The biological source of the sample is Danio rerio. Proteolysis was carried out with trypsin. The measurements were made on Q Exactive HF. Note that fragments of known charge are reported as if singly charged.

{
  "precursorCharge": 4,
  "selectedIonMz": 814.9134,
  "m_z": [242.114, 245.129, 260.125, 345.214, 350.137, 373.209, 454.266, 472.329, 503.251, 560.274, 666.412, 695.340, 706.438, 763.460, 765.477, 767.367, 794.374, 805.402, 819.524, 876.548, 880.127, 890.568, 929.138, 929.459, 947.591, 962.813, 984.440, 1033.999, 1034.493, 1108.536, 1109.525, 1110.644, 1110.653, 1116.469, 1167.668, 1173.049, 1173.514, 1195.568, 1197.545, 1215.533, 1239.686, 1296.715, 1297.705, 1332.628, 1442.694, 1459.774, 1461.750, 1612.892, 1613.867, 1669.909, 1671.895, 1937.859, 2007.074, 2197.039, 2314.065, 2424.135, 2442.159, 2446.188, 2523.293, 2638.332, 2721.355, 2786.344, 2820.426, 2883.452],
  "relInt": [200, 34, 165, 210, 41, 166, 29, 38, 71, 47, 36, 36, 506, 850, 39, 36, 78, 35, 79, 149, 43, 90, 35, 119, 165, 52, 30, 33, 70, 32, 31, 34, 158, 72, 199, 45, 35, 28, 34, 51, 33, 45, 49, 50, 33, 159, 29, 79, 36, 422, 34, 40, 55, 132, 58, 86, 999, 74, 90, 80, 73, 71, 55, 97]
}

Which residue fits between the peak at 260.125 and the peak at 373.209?
The step is 113.084; leucine or isoleucine (L/I) has residue mass 113.084 and matches it.

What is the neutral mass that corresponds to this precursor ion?
(m/z − 1.00728) × 4 = 3255.624 Da.

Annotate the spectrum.
472.329: y4; 666.412: y5; 763.460: y6; 876.548: y7; 947.591: y8; 1110.644: y9; 1167.668: y10; 1296.715: y11; 1459.774: y12; 1669.909: y14; 2007.074: y17; 2523.293: y23; 2638.332: y24; 880.127: y24(3+); 929.138: y25(3+); 260.125: b3; 373.209: b4; 794.374: b16(2+); 2820.426: y26-CH4SO; 242.114: b3-H2O; 454.266: b5-H2O; 345.214: a4; 350.137: internal-YEG; 503.251: internal-PIYE; 560.274: internal-PIYEG

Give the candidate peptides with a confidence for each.
#1 TTGIVM[Oxidation]DSGDGVTHTVPIYEGYALPH[Carbamidomethyl]AILR | 90%

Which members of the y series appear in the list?
y4, y5, y6, y7, y8, y9, y10, y11, y12, y14, y17, y23, y24 and y25.